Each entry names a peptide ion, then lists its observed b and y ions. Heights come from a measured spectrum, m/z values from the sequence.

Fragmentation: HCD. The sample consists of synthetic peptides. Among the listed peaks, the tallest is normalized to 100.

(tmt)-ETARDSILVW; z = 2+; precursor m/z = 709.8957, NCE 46
205.097; 64% y1
304.166; 12% y2
359.213; 58% b1
401.716; 100% b5^2
445.232; 98% b6^2
460.260; 60% b2
501.775; 38% b7^2
531.298; 68% b3
558.317; 18% b8^2
607.851; 4% b9^2
802.426; 24% b5
888.494; 6% y7
889.458; 32% b6
959.531; 10% y8
1002.542; 16% b7
1060.579; 12% y9
1115.626; 6% b8

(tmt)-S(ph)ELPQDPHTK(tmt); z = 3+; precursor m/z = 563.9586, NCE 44
307.695; 36% y3^2
356.221; 12% y4^2
376.276; 34% y1
397.169; 8% b1
477.323; 100% y2
526.211; 12% b2
526.290; 2% y7^2
614.382; 17% y3
639.295; 22% b3
711.435; 14% y4
979.434; 3% b6

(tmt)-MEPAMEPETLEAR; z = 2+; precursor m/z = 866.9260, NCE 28
246.156; 50% y2
361.211; 33% b1
490.253; 100% b2
589.330; 17% y5
815.426; 50% y7
918.426; 50% b6
1243.599; 67% y11

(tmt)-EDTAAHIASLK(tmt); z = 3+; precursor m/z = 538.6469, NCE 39
359.213; 2% b1
376.276; 34% y1
427.714; 47% b6^2
449.290; 2% y6^2
474.240; 10% b2
484.256; 5% b7^2
489.360; 12% y2
519.775; 3% b8^2
575.287; 8% b3
576.392; 33% y3
646.325; 35% b4
647.429; 64% y4
717.362; 100% b5
760.513; 17% y5
854.421; 5% b6

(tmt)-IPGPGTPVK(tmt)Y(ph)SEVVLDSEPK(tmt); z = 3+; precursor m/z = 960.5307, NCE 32
343.254; 100% b1
376.276; 7% y1
440.307; 1% b2
473.328; 59% y2
497.328; 6% b3
602.371; 4% y3
653.418; 4% b9^2
689.403; 29% y4
774.933; 3% b10^2
804.430; 13% y5
818.449; 3% b11^2
882.971; 9% b12^2
917.514; 15% y6
932.505; 14% b13^2
966.510; 4% y12^2
982.039; 10% b14^2
1016.583; 10% y7
1038.581; 3% b15^2
1064.571; 10% y14^2
1096.094; 8% b16^2
1115.095; 2% y15^2
1115.651; 4% y8
1192.132; 6% y17^2
1204.132; 4% b18^2
1244.694; 2% y9
1269.169; 34% y19^2

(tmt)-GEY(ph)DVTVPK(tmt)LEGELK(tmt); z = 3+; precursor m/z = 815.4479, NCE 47
287.192; 30% b1
376.276; 62% y1
416.234; 33% b2
489.360; 27% y2
618.402; 5% y3
659.264; 12% b3
675.424; 23% y4
686.434; 14% y8^2
774.291; 100% b4
804.466; 11% y5
873.359; 20% b5
917.551; 13% y6
974.407; 10% b6
1073.475; 4% b7
1371.861; 6% y8

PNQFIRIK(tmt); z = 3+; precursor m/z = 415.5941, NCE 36
212.103; 13% b2
323.234; 9% y3^2
340.162; 3% b3
376.276; 29% y1
379.776; 23% y4^2
453.310; 19% y5^2
487.230; 1% b4
489.360; 22% y2
517.340; 29% y6^2
574.361; 100% y7^2
758.545; 1% y4
905.613; 2% y5

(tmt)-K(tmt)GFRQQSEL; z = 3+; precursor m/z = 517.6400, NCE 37
132.102; 100% y1
294.218; 33% b1^2
322.728; 21% b2^2
396.263; 58% b3^2
538.342; 100% b5^2
602.372; 45% b6^2
645.888; 36% b7^2
710.409; 73% b8^2
964.485; 36% y8

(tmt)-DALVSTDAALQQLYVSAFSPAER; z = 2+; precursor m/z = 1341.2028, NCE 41
175.119; 27% y1
304.162; 2% y2
345.197; 70% b1
375.199; 1% y3
416.234; 100% b2
472.251; 19% y4
529.318; 90% b3
559.283; 11% y5
628.387; 37% b4
706.352; 5% y6
715.419; 11% b5
777.389; 5% y7
816.466; 3% b6
864.421; 8% y8
931.493; 24% b7
963.489; 5% y9
1002.531; 13% b8
1073.568; 13% b9
1126.553; 5% y10
1186.652; 4% b10
1239.637; 3% y11
1314.710; 2% b11
1367.695; 2% y12
1495.754; 2% y13
1608.838; 1% y14
1679.875; 1% y15
1750.912; 3% y16

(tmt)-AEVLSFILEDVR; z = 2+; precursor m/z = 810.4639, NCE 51
175.119; 78% y1
274.187; 100% y2
301.207; 36% b1
389.214; 4% y3
430.250; 83% b2
529.318; 41% b3
631.341; 1% y5
642.402; 23% b4
729.434; 21% b5
876.503; 3% b6

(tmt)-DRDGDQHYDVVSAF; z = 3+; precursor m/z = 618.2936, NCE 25
166.086; 66% y1
237.123; 34% y2
324.155; 15% y3
394.690; 7% b5^2
423.224; 5% y4
527.249; 10% b7^2
608.781; 12% b8^2
666.294; 63% b9^2
715.829; 100% b10^2
765.363; 88% b11^2
788.374; 3% b5
800.383; 39% y7
808.879; 39% b12^2
844.397; 29% b13^2

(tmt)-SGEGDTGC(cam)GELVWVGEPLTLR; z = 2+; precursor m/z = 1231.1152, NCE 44
175.119; 71% y1
288.203; 16% y2
317.202; 32% b1
374.224; 21% b2
389.251; 12% y3
502.335; 2% y4
503.266; 39% b3
560.288; 14% b4
599.388; 87% y5
675.315; 100% b5
728.430; 3% y6
776.362; 13% b6
785.452; 14% y7
833.384; 19% b7
884.520; 10% y8
993.414; 15% b8
1050.436; 20% b9
1070.599; 11% y9
1169.668; 6% y10
1179.479; 59% b10
1282.752; 7% y11
1292.563; 26% b11
1391.631; 8% b12
1411.794; 3% y12
1468.816; 4% y13
1685.868; 2% y15
1786.916; 4% y16

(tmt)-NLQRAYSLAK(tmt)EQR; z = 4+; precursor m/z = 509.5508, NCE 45
175.119; 83% y1
303.178; 100% y2
344.213; 92% b1
371.232; 25% b4^2
395.243; 4% y4^2
406.751; 7% b5^2
430.761; 15% y5^2
432.220; 10% y3
457.297; 59% b2
487.303; 16% y6^2
488.282; 11% b6^2
526.969; 3% y11^3
530.819; 33% y7^2
531.798; 33% b7^2
535.328; 14% b10^3
564.663; 2% y12^3
578.342; 14% b11^3
585.356; 29% b3
588.340; 15% b8^2
612.351; 22% y8^2
621.028; 13% b12^3
623.859; 13% b9^2
647.869; 21% y9^2
725.920; 3% y10^2
789.949; 3% y11^2
1060.631; 2% y7
1062.589; 4% b7
1246.711; 3% b9

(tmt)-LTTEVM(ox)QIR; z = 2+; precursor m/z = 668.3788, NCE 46
175.119; 73% y1
288.203; 14% y2
343.254; 46% b1
416.262; 11% y3
444.302; 31% b2
545.350; 33% b3
674.392; 100% b4
773.461; 26% b5